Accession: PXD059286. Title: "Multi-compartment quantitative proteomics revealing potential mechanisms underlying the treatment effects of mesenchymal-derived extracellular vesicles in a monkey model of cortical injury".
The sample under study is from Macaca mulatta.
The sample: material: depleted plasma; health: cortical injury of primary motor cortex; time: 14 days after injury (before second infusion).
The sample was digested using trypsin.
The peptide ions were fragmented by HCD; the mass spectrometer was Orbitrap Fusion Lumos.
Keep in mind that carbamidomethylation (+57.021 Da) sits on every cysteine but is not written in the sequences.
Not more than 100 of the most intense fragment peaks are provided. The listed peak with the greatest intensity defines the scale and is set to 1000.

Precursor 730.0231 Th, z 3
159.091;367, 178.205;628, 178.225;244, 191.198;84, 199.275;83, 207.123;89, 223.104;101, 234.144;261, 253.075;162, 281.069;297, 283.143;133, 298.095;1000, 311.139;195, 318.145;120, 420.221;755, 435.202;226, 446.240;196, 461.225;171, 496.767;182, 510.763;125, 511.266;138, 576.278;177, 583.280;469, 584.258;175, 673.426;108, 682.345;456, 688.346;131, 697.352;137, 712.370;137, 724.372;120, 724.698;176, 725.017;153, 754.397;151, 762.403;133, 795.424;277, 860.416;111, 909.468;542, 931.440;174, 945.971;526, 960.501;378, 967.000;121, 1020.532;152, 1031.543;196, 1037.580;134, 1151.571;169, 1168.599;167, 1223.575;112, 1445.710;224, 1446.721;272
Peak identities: 298.095 (b2); 435.202 (y3); 762.403 (y6); 860.416 (y15-NH3^2); 945.971 (y17^2); 960.501 (y8); 1031.543 (y9); 1445.710 (y13); 1446.721 (y13 M+1)
Peptide: CHPGYKPTTDAPTTLICQK
Match confidence: 90%
Modified residues: only the fixed ones | Chemical formula: C94H150N26O30S2 | Precursor mass error: +1.0 ppm | Share of listed intensity explained: 26% | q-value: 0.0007 | Neutral mass: 2187.047 Da
Likely co-fragmented peptide: VGVEHRDQVMKNIVSGYTR (3+), giving 682.345 (y6); 795.424 (y7); 909.468 (y8); 1168.599 (y10)